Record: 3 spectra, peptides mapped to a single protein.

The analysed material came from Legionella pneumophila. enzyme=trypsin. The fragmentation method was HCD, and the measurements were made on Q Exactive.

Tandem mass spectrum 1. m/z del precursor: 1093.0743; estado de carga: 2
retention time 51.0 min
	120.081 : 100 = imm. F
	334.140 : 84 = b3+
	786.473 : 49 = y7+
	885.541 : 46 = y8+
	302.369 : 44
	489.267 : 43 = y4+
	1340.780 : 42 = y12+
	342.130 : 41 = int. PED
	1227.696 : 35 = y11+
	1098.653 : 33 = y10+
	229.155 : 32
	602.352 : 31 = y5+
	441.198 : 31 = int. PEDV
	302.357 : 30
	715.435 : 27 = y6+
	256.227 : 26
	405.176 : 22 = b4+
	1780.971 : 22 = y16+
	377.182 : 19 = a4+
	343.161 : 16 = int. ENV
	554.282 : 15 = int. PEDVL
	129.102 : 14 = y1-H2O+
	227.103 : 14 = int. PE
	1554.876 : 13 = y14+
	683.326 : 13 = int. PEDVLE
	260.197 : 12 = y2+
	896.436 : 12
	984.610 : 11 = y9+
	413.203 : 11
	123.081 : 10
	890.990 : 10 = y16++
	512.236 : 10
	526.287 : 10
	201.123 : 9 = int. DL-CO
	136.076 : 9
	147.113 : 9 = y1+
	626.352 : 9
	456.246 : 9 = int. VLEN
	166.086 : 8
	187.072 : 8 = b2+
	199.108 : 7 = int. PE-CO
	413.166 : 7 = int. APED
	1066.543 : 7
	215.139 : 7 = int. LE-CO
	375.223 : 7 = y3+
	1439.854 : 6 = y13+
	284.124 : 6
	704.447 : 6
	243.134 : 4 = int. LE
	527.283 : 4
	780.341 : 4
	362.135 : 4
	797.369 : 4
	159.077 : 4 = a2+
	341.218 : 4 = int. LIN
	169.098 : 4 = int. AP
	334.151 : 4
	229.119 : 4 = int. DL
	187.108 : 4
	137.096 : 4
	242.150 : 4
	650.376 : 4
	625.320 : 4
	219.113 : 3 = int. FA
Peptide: ADFAPEDVLENVVALINDLK (99%)

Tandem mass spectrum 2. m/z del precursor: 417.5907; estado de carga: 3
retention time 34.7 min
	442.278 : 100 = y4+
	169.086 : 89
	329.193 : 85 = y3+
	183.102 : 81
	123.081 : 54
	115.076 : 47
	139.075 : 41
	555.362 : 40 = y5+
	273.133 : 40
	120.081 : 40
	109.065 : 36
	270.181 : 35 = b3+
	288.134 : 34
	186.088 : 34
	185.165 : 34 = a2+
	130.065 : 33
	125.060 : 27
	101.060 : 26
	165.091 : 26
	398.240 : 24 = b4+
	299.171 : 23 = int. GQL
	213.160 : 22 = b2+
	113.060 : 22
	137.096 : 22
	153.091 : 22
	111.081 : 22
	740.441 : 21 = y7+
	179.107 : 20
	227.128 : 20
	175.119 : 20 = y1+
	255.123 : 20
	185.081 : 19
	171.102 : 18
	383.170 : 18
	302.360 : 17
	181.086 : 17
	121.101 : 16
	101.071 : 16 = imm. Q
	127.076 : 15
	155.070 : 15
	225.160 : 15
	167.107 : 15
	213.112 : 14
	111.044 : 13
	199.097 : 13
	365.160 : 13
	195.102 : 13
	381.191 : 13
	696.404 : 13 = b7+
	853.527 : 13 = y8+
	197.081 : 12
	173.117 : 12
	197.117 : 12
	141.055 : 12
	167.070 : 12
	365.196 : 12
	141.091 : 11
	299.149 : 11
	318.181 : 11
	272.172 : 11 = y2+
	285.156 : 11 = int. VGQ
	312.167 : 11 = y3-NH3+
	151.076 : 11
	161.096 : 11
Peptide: IVGQLGQILGPR (99%)

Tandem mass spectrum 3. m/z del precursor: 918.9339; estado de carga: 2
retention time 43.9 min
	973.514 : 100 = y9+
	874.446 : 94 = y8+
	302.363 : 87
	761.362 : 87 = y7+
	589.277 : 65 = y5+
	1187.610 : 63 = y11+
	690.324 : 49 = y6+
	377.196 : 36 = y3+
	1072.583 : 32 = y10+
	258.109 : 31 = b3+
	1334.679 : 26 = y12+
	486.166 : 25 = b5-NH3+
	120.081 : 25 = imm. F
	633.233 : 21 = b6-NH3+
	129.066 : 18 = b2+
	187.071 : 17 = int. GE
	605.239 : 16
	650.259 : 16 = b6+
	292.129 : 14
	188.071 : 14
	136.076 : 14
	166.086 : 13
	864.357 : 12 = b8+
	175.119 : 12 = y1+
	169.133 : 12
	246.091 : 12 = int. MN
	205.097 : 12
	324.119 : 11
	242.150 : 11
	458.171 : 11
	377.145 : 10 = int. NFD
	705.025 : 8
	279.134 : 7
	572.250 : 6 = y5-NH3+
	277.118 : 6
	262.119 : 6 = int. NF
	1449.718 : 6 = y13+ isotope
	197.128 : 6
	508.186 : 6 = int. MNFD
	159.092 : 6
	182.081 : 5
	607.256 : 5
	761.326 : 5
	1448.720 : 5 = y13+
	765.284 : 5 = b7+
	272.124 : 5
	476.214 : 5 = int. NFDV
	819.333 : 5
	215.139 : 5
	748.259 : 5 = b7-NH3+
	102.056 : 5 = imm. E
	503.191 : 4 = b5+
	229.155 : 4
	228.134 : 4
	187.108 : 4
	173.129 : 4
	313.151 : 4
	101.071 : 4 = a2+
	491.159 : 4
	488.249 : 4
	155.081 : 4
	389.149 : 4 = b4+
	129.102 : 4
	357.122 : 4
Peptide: AGEMNFDVVIATPDAMR (99%)

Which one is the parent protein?
Large ribosomal subunit protein uL1 (rplA, Q5ZYQ3).

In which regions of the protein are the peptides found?
AGEMNFDVVIATPDAMR (106-122), IVGQLGQILGPR (123-134), ADFAPEDVLENVVALINDLK (178-197).

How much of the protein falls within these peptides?
The coverage comes to 49 of 231 residues, or 21%.